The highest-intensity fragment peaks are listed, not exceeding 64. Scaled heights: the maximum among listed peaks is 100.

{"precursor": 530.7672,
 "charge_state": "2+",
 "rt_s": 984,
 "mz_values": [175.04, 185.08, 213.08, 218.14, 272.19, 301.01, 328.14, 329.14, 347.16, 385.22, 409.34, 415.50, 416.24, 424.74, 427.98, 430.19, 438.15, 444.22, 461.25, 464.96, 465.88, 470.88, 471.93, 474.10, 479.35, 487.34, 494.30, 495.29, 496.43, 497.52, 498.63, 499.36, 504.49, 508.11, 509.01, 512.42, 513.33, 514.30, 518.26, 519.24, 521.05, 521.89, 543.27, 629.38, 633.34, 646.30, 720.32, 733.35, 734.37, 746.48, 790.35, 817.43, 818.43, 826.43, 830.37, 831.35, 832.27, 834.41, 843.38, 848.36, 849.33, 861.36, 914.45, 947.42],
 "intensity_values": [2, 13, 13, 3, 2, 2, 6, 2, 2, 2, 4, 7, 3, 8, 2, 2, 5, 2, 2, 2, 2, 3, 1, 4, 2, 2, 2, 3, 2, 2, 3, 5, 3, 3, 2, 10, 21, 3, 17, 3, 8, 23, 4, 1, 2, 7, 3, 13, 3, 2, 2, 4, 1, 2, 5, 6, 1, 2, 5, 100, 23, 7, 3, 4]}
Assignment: LVDSQGNEAK
Estimated probability: 99%
Modifications: none | Molecular formula: C43H73N13O18 | Calculated mass: 1059.5197 Da | Mass error: +0.2 ppm | Explained intensity: 65% | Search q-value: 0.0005 | Residues whose order the peaks leave open: none
Peak annotations: 185.08 [a2] | 213.08 [b2] | 218.14 [y2] | 328.14 [b3] | 347.16 [y3] | 424.74 [y8++] | 461.25 [y4] | 518.26 [y5] | 519.24 [y5 13C] | 521.89 [p-H2O++] | 543.27 [b5] | 646.30 [y6] | 733.35 [y7] | 734.37 [y7 13C] | 830.37 [y8-H2O] | 831.35 [y8-NH3] | 832.27 [y8-NH3 13C] | 843.38 [b8] | 848.36 [y8] | 849.33 [y8 13C] | 914.45 [b9] | 947.42 [y9]

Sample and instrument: The proteins were cleaved with trypsin. The peptide ions were fragmented by CID; the mass spectrometer was LTQ Orbitrap Velos. Fragment m/z values are accurate only to about 0.5.